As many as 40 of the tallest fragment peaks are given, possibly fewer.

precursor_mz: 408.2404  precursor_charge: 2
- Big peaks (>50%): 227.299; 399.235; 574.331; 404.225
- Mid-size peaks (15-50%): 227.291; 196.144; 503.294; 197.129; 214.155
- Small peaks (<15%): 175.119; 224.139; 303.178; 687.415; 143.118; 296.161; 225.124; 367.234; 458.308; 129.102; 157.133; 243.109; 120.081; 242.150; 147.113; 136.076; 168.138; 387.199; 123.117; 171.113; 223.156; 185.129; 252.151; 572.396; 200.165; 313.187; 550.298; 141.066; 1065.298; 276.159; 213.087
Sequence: QLAVTQR (near certain)
Mods: none
Chemical formula: C34H62N12O11
Calculated monoisotopic mass: 814.4661 Da
Precursor mass error: +0.2 ppm
Bond coverage: 6 of 6
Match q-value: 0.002
Neutral mass: 814.466 Da
Order taken from the database: none
Peak identities: 175.12 [y1], 303.18 [y2], 404.23 [y3], 503.29 [y4], 252.15 [y4++], 574.33 [y5], 687.42 [y6], 242.15 [b2], 313.19 [b3], 387.20 [y3-NH3], 224.14 [b2-H2O], 225.12 [b2-NH3], 296.16 [b3-NH3], 214.16 [a2], 399.24 [prec-H2O++], 143.12 [AV-CO internal], 157.13 [LA-CO internal], 171.11 [AV internal], 185.13 [LA internal]

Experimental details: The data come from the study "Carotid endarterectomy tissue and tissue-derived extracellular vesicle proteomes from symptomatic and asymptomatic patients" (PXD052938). The origin of the sample is Homo sapiens. The peptides come from proteins digested with trypsin. For these measurements the instrument was Orbitrap Exploris 480 and fragmentation was done by HCD.